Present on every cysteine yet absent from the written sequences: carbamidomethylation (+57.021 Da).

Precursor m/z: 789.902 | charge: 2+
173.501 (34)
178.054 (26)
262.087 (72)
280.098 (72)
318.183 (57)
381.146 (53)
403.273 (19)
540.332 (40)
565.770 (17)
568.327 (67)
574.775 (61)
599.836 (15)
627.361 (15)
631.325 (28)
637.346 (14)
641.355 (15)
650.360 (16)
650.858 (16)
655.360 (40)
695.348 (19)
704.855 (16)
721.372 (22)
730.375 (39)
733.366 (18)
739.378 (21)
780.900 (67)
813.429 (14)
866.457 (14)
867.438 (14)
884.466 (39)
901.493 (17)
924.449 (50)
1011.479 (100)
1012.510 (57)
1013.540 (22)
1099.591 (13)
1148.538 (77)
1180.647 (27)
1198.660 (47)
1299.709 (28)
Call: LGFLHSGTAKSVTCT (0.99)
Molecular formula: C68H111N19O22S
Bond coverage: 12 of 14
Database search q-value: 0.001
Observed mass: 1577.789 Da
Peak assignments: 280.10 = y_2, 381.15 = y_3, 695.35 = y_6, 924.45 = y_9, 1011.48 = y_10, 1148.54 = y_11, 574.78 = y_11²⁺, 704.86 = y_13²⁺, 733.37 = y_14²⁺, 318.18 = b_3, 568.33 = b_5, 655.36 = b_6, 813.43 = b_8, 884.47 = b_9, 1099.59 = b_11, 1198.66 = b_12, 599.84 = b_12²⁺, 1299.71 = b_13, 650.36 = b_13²⁺, 730.38 = b_14²⁺, 262.09 = y_2-H2O, 565.77 = y_11-H2O²⁺, 637.35 = b_6-H2O, 866.46 = b_9-H2O, 1180.65 = b_12-H2O, 641.36 = b_13-H2O²⁺, 721.37 = b_14-H2O²⁺, 540.33 = a_5, 627.36 = a_6, 780.90 = p-H2O²⁺, 650.86 = b_13²⁺ iso1

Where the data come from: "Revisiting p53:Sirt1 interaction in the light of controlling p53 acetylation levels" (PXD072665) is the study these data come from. Sample origin: Homo sapiens. Recorded for this sample: material: recombinant acetylated p53 with Sirt1; genotype: p53 wild type (tetrameric), acetylated by p300; treatment: Sirt1 deacetylation with NAD+; time: 0 min after Sirt1 addition; extract: ArgC digest. Dissociation method: HCD.